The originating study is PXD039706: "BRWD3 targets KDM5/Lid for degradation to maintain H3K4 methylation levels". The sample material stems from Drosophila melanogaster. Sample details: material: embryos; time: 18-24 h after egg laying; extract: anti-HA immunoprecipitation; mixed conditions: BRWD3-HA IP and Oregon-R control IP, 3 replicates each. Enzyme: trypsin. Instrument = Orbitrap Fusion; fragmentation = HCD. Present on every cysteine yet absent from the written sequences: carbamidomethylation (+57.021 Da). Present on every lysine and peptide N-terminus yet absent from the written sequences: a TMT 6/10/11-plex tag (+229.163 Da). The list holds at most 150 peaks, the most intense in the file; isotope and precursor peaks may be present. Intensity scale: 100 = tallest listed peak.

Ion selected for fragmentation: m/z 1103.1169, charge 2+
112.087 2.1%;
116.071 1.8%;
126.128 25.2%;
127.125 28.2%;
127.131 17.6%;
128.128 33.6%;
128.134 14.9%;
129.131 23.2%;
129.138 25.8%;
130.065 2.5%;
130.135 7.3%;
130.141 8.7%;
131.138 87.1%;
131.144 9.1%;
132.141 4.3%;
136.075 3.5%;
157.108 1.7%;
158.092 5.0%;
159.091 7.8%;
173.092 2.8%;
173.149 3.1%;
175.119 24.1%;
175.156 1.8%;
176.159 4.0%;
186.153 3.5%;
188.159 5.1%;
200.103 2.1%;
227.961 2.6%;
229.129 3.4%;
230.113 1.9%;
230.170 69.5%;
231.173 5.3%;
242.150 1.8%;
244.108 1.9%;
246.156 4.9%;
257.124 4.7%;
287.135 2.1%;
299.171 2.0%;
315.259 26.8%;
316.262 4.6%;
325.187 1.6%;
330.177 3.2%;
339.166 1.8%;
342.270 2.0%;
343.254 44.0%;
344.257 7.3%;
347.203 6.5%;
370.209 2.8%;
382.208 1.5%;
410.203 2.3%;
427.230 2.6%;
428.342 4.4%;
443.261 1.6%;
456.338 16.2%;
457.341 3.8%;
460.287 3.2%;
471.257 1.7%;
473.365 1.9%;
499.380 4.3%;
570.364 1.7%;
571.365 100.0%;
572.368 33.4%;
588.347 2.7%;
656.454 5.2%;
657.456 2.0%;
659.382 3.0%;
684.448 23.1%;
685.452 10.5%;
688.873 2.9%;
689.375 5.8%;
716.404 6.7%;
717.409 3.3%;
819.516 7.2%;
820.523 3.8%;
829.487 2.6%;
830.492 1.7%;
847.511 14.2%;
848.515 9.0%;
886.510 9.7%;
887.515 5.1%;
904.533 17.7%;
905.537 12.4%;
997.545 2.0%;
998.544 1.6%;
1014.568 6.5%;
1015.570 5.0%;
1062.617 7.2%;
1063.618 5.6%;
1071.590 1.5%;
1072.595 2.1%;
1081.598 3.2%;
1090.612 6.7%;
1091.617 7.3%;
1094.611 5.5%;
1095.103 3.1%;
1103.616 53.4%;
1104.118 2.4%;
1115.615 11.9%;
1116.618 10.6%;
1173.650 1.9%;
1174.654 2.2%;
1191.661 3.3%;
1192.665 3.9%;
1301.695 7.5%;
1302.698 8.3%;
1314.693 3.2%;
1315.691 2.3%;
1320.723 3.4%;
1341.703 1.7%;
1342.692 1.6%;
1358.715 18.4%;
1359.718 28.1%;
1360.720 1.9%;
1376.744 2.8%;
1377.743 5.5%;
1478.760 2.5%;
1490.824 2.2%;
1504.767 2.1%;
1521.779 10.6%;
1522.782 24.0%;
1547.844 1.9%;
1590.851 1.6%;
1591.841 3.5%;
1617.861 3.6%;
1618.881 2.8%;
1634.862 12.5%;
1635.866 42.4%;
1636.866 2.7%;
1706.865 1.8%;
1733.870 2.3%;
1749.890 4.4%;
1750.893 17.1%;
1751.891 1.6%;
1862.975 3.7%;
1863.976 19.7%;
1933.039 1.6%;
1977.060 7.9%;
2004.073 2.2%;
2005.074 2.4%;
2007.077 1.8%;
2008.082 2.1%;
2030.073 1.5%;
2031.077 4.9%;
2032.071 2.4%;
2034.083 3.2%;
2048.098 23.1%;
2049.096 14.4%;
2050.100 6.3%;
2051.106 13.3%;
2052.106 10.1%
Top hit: LLDLYGWTQGLGAQITAR
Probability correct: 99%
Not ruled out: none found
Elemental formula: C98[13C]4H162N25[15N]O28
Monoisotopic mass: 2204.2156 Da
Explained intensity: 73%
Bonds covered: 17 of 17
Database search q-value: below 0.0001
Species: Drosophila melanogaster
Neutral mass: 2204.219 Da
Fragment ions: 112.087 Imm-R-NH3, 126.128 reporter ion, 127.125 reporter ion, 127.131 reporter ion, 128.128 reporter ion, 128.134 reporter ion, 129.131 reporter ion, 129.138 reporter ion, 130.135 reporter ion, 130.141 reporter ion, 131.138 reporter ion, 131.144 reporter ion, 132.141 reporter ion M+1, 136.075 Imm-Y, 157.108 y1-H2O, 158.092 y1-NH3, 159.091 Imm-W, 173.092 internal TA, 175.119 y1, 200.103 internal AQ, 229.129 y2-NH3, 230.113 internal TQ, 230.170 whole tag, 231.173 whole tag M+1, 242.150 internal QI, 244.108 internal GW, 246.156 y2, 257.124 internal GAQ, 287.135 internal TQG, 299.171 internal QGL, 315.259 a1, 316.262 a1 M+1, 330.177 y3-NH3, 343.254 b1, 344.257 b1 M+1, 347.203 y3, 370.209 internal LGAQ, 428.342 a2, 443.261 y4-NH3, 456.338 b2, 457.341 b2 M+1, 460.287 y4, 571.365 b3, 572.368 b3 M+1, 588.347 y5, 656.454 a4, 657.456 a4 M+1, 659.382 y6, 684.448 b4, 685.452 b4 M+1, 716.404 y7, 717.409 y7 M+1, 819.516 a5, 820.523 a5 M+1, 829.487 y8, 830.492 y8 M+1, 847.511 b5, 848.515 b5 M+1, 886.510 y9, 887.515 y9 M+1, 904.533 b6, 905.537 b6 M+1, 997.545 y10-NH3, 998.544 y10-NH3 M+1, 1014.568 y10, 1015.570 y10 M+1, 1062.617 a7, 1063.618 a7 M+1, 1072.595 b7-H2O, 1090.612 b7, 1091.617 b7 M+1, 1115.615 y11, 1116.618 y11 M+1, 1173.650 b8-H2O, 1174.654 b8-H2O M+1, 1191.661 b8, 1192.665 b8 M+1, 1301.695 y12, 1302.698 b9-NH3, 1358.715 y13, 1359.718 b10-NH3, 1360.720 b10-NH3 M+1, 1376.744 b10, 1521.779 y14, 1634.862 y15, 1749.890 y16, 1862.975 y17